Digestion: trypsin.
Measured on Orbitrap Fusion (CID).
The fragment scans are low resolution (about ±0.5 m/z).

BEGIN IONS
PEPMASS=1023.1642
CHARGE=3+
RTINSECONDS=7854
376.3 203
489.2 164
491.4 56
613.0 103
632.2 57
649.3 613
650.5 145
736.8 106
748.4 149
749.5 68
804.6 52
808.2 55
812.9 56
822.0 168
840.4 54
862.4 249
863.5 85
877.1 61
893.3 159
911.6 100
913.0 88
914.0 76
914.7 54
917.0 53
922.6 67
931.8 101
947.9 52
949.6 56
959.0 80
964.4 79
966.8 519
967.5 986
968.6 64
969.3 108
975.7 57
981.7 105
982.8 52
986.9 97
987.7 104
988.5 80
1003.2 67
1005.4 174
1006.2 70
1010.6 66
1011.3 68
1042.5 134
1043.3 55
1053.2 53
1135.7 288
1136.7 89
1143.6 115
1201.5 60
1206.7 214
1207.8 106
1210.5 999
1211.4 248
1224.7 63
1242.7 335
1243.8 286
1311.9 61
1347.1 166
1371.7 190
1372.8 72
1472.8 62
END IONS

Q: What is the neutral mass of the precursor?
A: The m/z less the proton mass (1.00728), all multiplied by 3, is 3066.471 Da.

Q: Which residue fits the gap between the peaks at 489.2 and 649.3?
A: The step is 160.1; cysteine (C) with carbamidomethylation has residue mass 160.0 and matches it.

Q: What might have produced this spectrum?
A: [TMT6plex]-FNYGEAMTVETC[Carbamidomethyl]TQAIC[Carbamidomethyl]NVC[Carbamidomethyl]LK[TMT6plex]
P(correct): 0.99

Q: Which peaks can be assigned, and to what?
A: b19²⁺ = 1210.5, y3 = 649.3, b15²⁺ = 966.8, b9 = 1242.7, y7 = 1135.7, b9 13C = 1243.8, y5 = 862.4, y8 = 1206.7, y1 = 376.3, b10 = 1371.7, b21²⁺ = 1347.1, y2 = 489.2, b6-H2O = 893.3, y4 = 748.4, y3 13C = 650.5, b7 = 1042.5, b8 = 1143.6, b11²⁺ = 736.8, b14²⁺ = 931.8, b6 = 911.6, y7 13C = 1136.7, y5 13C = 863.5, b10 13C = 1372.8, y4 13C = 749.5, b14-H2O²⁺ = 922.6, b9-H2O = 1224.7, b11 = 1472.8, b2 = 491.4, b7 13C = 1043.3, b5 = 840.4

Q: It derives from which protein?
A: Proteasome subunit alpha type (PAPYR_3593, A0ABQ8US79), residues 101 to 122.

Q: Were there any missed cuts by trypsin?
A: The peptide contains none.

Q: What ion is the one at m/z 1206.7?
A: mz=1206.7; ion=y8; description=the last 8 residues (AICNVCLK), charge 1+